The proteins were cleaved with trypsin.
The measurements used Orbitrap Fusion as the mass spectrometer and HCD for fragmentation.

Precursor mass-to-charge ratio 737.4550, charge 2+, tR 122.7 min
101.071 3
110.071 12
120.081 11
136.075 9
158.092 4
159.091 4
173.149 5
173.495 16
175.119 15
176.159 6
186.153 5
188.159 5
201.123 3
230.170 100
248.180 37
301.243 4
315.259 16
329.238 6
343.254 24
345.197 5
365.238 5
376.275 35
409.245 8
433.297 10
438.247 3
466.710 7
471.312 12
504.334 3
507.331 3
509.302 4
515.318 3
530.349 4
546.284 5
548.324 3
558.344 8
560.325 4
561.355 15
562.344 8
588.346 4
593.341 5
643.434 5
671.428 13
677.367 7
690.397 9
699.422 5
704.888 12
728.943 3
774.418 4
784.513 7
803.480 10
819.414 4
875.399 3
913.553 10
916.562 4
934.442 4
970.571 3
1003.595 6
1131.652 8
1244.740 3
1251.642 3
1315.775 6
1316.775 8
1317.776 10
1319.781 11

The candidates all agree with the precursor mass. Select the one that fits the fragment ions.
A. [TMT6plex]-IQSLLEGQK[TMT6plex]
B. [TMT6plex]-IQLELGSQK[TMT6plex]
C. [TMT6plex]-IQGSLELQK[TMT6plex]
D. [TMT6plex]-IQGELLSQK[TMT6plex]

Answer A: [TMT6plex]-IQSLLEGQK[TMT6plex]. How many b and y ions does each candidate match? 15 for A, 7 for B, 7 for C and 7 for D.

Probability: 0.99
Assignments: 101.071 (imm. Q) | 230.170 (intact tag) | 315.259 (a1) | 343.254 (b1) | 376.275 (y1) | 471.312 (b2) | 504.334 (y2) | 530.349 (a3) | 558.344 (b3) | 561.355 (y3) | 643.434 (a4) | 671.428 (b4) | 690.397 (y4) | 728.943 (precursor-NH3 2+) | 784.513 (b5) | 803.480 (y5) | 913.553 (b6) | 916.562 (y6) | 970.571 (b7) | 1003.595 (y7) | 1131.652 (y8)